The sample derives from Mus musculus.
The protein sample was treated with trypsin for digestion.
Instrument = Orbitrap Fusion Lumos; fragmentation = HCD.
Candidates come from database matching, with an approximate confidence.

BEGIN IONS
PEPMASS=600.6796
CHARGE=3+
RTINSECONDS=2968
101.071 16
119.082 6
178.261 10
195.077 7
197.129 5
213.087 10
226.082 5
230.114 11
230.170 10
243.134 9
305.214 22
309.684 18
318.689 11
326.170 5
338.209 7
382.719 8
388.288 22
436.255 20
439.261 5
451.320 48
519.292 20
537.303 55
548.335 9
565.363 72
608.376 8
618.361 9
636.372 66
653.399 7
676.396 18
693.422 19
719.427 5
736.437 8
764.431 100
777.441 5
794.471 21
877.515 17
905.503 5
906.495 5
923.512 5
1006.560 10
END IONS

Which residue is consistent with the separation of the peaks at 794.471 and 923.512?
The distance between the peaks is 129.041, which fits the residue mass of glutamate (E), 129.043.

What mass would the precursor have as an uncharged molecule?
1799.017 Da, i.e. (m/z − 1.00728) × 3.

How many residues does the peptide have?
Length: 10 residues.

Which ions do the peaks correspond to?
451.320 y1 | 565.363 y2 | 693.422 y3 | 794.471 y4 | 923.512 y5 | 436.255 b1 | 537.303 b2 | 636.372 b3 | 764.431 b4 | 877.515 b5 | 1006.560 b6 | 548.335 y2-NH3 | 676.396 y3-NH3 | 777.441 y4-NH3 | 905.503 y5-H2O | 519.292 b2-H2O | 618.361 b3-H2O | 608.376 a3 | 736.437 a4 | 230.114 int TQ | 243.134 int LE | 101.071 imm Q | 305.214 cleaved tag

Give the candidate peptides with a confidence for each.
(tmtpro)-MTVQLETQNK(tmtpro) (prob. 99%)

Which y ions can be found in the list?
y1, y2, y3, y4 and y5.

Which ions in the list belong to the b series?
b1, b2, b3, b4, b5 and b6.

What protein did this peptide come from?
Biliverdin reductase A (Blvra, Q9CY64), residues 200 to 209.